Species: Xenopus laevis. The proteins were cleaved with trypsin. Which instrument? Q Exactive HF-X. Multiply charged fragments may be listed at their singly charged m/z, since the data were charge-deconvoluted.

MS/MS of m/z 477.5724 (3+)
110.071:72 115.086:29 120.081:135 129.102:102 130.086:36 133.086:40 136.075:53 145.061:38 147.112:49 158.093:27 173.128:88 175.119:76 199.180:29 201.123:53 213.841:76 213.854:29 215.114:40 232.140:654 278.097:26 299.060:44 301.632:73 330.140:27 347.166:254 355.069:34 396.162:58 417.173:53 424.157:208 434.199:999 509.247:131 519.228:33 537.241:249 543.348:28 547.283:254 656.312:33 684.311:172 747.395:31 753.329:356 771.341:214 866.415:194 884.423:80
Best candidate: DGGGHIFSLISN(+0.98)GR
Match confidence: 99%
Alternatives: none
Molecular formula: C61H95N19O21; Theoretical neutral mass: 1429.6950 Da; Mass error: +0.3 ppm; Matched intensity: 88%; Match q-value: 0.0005; Residues whose order the peaks leave open: D1-H5
Explained peaks: 175.12: y1, 232.14: y2, 347.17: y3, 434.20: y4, 547.28: y5, 747.40: y7, 424.16: b5, 537.24: b6, 684.31: b7, 771.34: b8, 884.42: b9, 158.09: y1-NH3, 215.11: y2-NH3, 330.14: y3-NH3, 417.17: y4-NH3, 519.23: b6-H2O, 753.33: b8-H2O, 866.42: b9-H2O, 145.06: a2, 396.16: a5, 509.25: a6, 656.31: a7, 173.13: internal-SL-CO, 201.12: internal-SL, 110.07: imm. H, 120.08: imm. F